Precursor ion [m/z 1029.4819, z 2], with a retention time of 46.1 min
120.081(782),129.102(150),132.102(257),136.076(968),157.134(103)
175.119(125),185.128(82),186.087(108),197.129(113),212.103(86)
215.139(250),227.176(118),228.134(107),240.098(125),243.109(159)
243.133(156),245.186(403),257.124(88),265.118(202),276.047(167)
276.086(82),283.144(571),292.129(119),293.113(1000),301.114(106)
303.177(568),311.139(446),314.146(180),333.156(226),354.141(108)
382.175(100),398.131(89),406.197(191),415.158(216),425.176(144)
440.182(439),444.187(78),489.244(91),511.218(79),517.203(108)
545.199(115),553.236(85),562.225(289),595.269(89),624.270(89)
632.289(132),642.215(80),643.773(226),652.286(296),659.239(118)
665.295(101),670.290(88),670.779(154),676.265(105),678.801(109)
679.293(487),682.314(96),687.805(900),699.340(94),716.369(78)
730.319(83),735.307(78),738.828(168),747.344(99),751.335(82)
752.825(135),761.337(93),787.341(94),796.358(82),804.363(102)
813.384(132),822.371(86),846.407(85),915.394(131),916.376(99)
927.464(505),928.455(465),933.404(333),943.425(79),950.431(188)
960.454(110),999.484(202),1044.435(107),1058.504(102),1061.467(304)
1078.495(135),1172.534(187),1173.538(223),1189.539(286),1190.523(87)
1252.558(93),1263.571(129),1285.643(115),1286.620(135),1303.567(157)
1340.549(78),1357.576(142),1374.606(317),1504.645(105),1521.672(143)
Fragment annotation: y1 +L (132.102); y2 +I (245.186); b3 +ADN (301.114); b4 +N (415.158); b5 +F (562.225); b6 +N (676.265); b7 +K (804.363); b8 +E (933.404); b9 +Q (1061.467); b10++ +Q (595.269); b11 +N (1303.567); b11++ (652.286); b12 +A (1374.606); b12++ (687.805); b13 +F (1521.672); b13++ (761.337); y2-H2O (227.176); b4-NH3 (398.131); b5-NH3 (545.199); b6-NH3 (659.239); b7-NH3 (787.341); b8-H2O (915.394); b8-NH3 (916.376); b9-NH3 (1044.435); b11-NH3++ (643.773); b12-NH3 (1357.576); b12-H2O++ (678.801); b12-NH3++ (679.293); b13-NH3 (1504.645); b13-NH3++ (752.825); internal-NA (186.087); internal-EI-CO (215.139); internal-QN (243.109); internal-EI (243.133); internal-QQ (257.124); internal-YE-CO (265.118); internal-FY-CO (283.144); internal-YE (293.113); internal-FY (311.139); internal-QNA (314.146); internal-NAF (333.156); internal-AFY (382.175); internal-YEI (406.197); internal-FYE (440.182); internal-AFYE (511.218); imm F (120.081); imm Y (136.076)
Putative peptide: ADNNFNKEQQNAFYEIL
How sure: 0.99
PTMs: none | Mass error: +0.1 ppm | Bond coverage: 13 of 16 | Source protein: Immunoglobulin G-binding protein A (spa, P38507) | Location: 154-170 | Cleavage: one end was not made by the enzyme

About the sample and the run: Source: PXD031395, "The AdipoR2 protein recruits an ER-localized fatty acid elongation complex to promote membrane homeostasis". Organisms in this study: Caenorhabditis elegans and Homo sapiens. The sample: strain: HEK293; material: cells; extract: anti-HA immunoprecipitate; method: Q Exactive HF, HCD. Digestion: trypsin. Acquired with HCD fragmentation.